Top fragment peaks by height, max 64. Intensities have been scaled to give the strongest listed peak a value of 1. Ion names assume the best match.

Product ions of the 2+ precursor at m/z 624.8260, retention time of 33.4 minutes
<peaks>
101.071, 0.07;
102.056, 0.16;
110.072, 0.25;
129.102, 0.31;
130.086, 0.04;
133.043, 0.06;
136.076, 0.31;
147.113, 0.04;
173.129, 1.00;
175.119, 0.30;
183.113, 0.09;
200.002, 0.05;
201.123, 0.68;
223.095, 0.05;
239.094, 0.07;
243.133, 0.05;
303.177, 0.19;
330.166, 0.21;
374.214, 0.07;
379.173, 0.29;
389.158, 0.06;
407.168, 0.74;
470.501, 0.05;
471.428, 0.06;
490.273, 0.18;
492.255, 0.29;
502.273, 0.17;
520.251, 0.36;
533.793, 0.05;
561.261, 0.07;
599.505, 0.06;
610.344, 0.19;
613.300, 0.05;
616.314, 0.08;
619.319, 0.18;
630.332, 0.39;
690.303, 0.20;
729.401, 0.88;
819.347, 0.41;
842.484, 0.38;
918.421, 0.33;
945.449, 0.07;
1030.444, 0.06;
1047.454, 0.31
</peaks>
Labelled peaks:
ion	m/z
y1 +R	175.119
y2 +Q	303.177
y3 +A	374.214
y4 +Q	502.273
y5 +Q	630.332
y6 +V	729.401
y7 +I	842.484
y8++ +H	490.273
y9++ +S	533.793
b4	407.168
b5 +I	520.251
b6 +V	619.319
y5-NH3	613.300
b4-H2O	389.158
a4	379.173
a5	492.255
precursor-NH3++	616.314
imm. Q	101.071
imm. H	110.072
Putative IDs:
- [Gln->pyro-Glu]-QASHIVQQAQR: confident
Chemical formula: C52H85N19O17
Bonds covered: 9 of 10
Order taken from the database: Q1-A2
Apparently also in the isolation window: SLEVEEEEQR (2+), giving b2 201.123, b3 330.166, y4 561.261, y5 690.303, y6 819.347, y7 918.421, y8 1047.454

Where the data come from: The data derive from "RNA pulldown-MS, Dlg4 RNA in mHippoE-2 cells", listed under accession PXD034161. The analysed material came from Mus musculus. Recorded for this sample: strain: mHippoE-2; material: hippocampal cell line lysate; extract: RNA pulldown, streptavidin-agarose, biotin elution. The protease used was trypsin. Analysis was carried out on Q Exactive HF.